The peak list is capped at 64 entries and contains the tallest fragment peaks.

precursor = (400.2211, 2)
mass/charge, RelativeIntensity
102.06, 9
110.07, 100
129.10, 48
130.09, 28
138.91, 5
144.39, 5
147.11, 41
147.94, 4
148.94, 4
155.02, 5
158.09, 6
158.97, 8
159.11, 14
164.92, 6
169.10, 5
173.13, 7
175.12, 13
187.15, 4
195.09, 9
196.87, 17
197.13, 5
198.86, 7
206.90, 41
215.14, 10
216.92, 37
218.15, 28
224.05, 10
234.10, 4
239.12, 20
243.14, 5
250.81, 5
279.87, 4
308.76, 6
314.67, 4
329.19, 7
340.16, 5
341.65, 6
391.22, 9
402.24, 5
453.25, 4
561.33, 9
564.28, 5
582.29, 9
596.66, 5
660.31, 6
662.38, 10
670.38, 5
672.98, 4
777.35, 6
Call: HTTIEAK, probability 99%
PTMs: none | Monoisotopic mass: 798.4236 Da | Bond coverage: 6 of 6 | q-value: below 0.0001 | Protein: Mitochondrial 37S ribosomal protein PET123 (CAALFM_C600550WA, Q59NG6) | Observed mass: 798.428 Da | Stretches of unproven order: none
Peaks accounted for:
ion	m/z
imm. E	102.06
imm. H	110.07
y1-H2O	129.10
y1-NH3	130.09
y1	147.11
int TI-CO	187.15
int TI-H2O	197.13
int TI	215.14
y2	218.15
b2	239.12
int IE	243.14
y3-H2O	329.19
b3	340.16
prec-H2O++	391.22
b4	453.25
y5	561.33
b5-H2O	564.28
b5	582.29
y6	662.38

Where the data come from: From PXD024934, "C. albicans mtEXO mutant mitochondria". The sample derives from Candida albicans. Recorded for this sample: material: isolated mitochondria; extract: FASP trypsin digest. Digest: trypsin. Instrument: LTQ Orbitrap Elite, HCD.